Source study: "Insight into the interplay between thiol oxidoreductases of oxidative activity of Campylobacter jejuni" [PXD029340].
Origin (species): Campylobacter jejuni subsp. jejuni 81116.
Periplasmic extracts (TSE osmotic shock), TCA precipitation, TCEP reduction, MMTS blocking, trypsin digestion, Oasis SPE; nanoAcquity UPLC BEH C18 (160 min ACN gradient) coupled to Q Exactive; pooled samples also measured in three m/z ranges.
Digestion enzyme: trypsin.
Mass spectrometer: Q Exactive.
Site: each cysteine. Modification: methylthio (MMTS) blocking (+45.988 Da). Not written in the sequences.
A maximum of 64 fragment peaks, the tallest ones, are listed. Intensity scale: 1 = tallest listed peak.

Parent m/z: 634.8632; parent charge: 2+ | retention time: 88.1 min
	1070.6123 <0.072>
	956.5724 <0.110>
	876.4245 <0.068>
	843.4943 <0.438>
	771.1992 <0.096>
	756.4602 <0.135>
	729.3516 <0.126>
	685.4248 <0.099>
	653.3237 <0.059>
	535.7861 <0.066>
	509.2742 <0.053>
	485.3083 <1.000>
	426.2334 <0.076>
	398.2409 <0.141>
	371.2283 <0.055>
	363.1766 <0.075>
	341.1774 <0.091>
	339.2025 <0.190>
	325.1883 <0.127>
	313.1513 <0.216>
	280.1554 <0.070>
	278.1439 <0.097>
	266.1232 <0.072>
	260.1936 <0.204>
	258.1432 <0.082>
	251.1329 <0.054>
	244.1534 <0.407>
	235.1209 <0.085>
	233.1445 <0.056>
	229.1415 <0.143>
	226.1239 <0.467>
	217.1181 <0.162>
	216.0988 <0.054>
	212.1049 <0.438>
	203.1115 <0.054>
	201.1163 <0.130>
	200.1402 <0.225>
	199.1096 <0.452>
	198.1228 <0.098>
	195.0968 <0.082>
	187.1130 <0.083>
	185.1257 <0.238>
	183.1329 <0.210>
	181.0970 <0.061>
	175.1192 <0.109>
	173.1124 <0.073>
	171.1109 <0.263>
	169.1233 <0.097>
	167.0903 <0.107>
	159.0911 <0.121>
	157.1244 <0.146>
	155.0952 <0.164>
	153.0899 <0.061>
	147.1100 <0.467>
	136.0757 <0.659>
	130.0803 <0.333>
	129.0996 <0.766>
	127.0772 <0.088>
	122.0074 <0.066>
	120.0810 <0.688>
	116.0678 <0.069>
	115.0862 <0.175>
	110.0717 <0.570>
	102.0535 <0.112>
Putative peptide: TPNISASIPQLK
Probability: 99%
Formula: C56H97N15O18; Explained intensity: 33%; Cleavages seen: 8 of 11; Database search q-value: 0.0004; Stretches of unproven order: T1-P2, S7-I8, P9-Q10
Annotated peaks: 485.3083 (y4), 147.1100 (y1), 199.1096 (b2), 843.4943 (y8), 171.1109 (a2), 313.1513 (b3), 260.1936 (y2), 339.2025 (int(IPQ)), 398.2409 (a4), 756.4602 (y7), 325.1883 (int(PNI)), 956.5724 (y9), 685.4248 (y6), 426.2334 (b4), 1070.6123 (y10), 181.0970 (b2-H2O), 653.3237 (b7-H2O), 371.2283 (y3-NH3)